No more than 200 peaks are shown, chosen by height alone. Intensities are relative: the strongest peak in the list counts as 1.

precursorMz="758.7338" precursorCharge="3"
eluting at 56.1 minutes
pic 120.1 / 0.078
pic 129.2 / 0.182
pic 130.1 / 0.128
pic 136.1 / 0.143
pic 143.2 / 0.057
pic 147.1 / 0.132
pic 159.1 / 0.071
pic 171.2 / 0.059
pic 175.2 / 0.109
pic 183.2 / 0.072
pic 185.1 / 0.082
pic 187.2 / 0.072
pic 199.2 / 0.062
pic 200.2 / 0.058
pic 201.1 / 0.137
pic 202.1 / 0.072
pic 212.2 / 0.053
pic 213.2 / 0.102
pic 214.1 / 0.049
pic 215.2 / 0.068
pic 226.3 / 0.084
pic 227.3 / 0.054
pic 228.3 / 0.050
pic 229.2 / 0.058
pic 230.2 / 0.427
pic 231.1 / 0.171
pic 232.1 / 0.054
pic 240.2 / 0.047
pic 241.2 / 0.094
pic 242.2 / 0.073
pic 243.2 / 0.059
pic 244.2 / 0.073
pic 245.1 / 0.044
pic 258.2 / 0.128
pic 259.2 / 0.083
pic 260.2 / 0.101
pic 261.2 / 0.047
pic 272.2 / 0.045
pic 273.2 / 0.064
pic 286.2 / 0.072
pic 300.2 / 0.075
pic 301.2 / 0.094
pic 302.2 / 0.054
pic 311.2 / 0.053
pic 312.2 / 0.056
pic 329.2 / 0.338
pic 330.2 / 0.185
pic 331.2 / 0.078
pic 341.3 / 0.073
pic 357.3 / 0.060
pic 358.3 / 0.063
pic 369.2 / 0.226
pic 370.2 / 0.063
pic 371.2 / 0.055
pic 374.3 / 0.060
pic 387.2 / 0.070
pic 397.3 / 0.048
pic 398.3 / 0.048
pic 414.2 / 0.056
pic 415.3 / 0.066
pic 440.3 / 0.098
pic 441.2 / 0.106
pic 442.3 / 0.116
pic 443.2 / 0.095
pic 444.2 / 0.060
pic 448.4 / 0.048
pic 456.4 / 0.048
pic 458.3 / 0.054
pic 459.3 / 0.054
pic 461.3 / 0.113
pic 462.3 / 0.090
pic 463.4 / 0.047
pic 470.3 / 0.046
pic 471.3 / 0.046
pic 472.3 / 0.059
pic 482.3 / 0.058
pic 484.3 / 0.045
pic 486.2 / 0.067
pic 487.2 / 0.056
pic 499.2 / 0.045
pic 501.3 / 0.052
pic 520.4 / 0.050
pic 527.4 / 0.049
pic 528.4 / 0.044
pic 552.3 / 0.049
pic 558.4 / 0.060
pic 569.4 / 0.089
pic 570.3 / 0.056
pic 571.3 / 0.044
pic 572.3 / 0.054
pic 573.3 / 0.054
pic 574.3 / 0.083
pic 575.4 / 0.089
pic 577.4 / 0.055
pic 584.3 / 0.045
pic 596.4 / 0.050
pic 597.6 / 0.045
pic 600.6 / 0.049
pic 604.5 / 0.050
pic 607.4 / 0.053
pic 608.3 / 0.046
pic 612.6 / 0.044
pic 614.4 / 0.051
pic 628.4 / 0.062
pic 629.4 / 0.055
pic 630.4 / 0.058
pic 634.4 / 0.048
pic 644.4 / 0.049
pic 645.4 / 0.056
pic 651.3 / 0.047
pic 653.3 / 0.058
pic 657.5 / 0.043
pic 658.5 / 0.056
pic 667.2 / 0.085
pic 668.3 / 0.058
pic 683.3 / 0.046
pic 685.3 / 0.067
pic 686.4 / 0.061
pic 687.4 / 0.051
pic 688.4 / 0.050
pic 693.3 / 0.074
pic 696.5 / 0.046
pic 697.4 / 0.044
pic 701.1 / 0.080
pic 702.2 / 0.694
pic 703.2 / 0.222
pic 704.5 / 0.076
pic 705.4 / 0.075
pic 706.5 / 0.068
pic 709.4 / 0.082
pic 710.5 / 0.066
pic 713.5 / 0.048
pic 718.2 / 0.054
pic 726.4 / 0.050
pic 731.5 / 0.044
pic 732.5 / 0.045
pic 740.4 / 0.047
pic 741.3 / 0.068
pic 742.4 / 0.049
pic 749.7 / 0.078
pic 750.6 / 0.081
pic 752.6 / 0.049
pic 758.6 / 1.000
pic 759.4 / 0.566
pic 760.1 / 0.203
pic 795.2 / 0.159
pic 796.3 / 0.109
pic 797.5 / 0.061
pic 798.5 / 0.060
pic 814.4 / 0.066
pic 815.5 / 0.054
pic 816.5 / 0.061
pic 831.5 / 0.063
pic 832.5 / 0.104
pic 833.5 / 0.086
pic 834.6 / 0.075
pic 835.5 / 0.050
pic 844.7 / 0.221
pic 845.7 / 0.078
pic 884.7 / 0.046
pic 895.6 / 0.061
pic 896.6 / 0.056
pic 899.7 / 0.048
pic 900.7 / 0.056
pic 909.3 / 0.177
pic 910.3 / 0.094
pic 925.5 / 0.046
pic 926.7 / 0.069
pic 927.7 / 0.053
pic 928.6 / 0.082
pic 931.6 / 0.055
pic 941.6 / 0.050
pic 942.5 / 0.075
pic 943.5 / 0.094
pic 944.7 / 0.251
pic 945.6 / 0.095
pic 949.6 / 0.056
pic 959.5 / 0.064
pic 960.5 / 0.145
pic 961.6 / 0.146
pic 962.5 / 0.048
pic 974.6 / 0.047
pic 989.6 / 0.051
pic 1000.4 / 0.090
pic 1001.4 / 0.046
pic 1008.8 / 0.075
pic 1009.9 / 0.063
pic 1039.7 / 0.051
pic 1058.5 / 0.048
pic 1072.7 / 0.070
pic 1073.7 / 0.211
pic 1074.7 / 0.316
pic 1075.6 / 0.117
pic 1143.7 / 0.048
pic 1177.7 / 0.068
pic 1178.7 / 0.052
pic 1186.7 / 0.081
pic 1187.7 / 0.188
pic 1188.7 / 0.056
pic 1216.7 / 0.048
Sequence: EEQAEVADPKDLDKVSFLLK (prob. 99%)
Theoretical neutral mass: 2273.1791 Da | Error: +0.2 ppm | Bond coverage: 12 of 19 | Observed mass: 2273.180 Da
Peak annotations: 702.2 = y12^2, 944.7 = y17^2, 369.2 = b3-H2O, 844.7 = y15^2, 909.3 = y16^2, 795.2 = y14^2, 147.1 = y1, 260.2 = y2, 120.1 = imm(F), 1008.8 = y18^2, 387.2 = b3, 1177.7 = y10, 370.2 = b3-H2O isotope, 949.6 = y8, 931.6 = y8-H2O, 458.3 = b4, 607.4 = y5, 1178.7 = y10 isotope, 520.4 = y4

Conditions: Origin (species): Exaiptasia diaphana. Host fraction separated from symbionts by centrifugation, freeze-dried; proteins from metabolite-extraction pellet by filter-aided prep (SDC, reduction, alkylation, trypsin), C18 desalting; nanoLC C18 gradient, Orbitrap Fusion Lumos DDA top-20 HCD, ion-trap MS2. Experimental condition: material: host tissue fraction (symbionts removed). Proteolysis was carried out with trypsin. Acquisition details: instrument Orbitrap Fusion Lumos, fragmentation HCD. Fragment m/z values are accurate only to about 0.5.